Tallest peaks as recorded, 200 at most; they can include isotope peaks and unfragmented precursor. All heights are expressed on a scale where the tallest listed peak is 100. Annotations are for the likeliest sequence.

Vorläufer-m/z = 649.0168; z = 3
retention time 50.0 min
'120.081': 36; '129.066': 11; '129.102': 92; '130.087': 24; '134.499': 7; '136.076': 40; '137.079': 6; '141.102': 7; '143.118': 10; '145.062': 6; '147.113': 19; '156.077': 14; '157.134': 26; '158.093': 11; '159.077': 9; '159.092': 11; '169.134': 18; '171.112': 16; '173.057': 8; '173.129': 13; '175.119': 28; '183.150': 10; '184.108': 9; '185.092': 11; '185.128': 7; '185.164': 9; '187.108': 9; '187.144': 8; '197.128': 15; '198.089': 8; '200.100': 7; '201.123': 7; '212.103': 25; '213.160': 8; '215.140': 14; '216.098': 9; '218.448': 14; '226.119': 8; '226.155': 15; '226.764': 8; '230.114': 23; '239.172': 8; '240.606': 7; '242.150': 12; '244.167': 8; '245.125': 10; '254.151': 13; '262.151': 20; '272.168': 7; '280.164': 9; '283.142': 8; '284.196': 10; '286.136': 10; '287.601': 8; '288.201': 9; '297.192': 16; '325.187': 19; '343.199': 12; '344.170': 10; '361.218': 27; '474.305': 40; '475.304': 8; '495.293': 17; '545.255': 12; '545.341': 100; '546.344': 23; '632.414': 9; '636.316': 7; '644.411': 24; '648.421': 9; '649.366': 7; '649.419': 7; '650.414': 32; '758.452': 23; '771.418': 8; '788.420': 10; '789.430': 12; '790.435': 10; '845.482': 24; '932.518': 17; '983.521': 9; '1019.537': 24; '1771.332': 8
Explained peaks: [(175.119, "y1"), (262.151, "y2"), (361.218, "y3"), (474.305, "y4"), (545.341, "y5"), (644.411, "y6"), (758.452, "y7"), (845.482, "y8"), (932.518, "y9"), (1019.537, "y10"), (129.066, "b2"), (230.114, "b3"), (343.199, "b4"), (158.093, "y1-NH3"), (245.125, "y2-NH3"), (212.103, "b3-H2O"), (325.187, "b4-H2O"), (495.293, "b6-H2O"), (242.150, "internal AIG"), (284.196, "internal LVA"), (475.304, "y4 isotope"), (546.344, "y5 isotope")]
Leading candidate: AGTLVAIGDQSSSNVAIVSR [99%]
PTMs: none | Monoisotopic mass: 1944.0276 Da | Matched intensity: 39% | Bond coverage: 13 of 19 | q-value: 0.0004 | Observed mass: 1944.029 Da

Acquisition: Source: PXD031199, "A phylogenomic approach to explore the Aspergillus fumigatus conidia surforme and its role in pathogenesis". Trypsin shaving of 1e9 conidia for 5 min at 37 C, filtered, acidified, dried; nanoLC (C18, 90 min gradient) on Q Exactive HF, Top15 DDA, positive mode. Experimental condition: material: conidial surface peptides (trypsin shaving); medium: potato dextrose agar. enzyme=trypsin. Mass spectrometer: Q Exactive HF.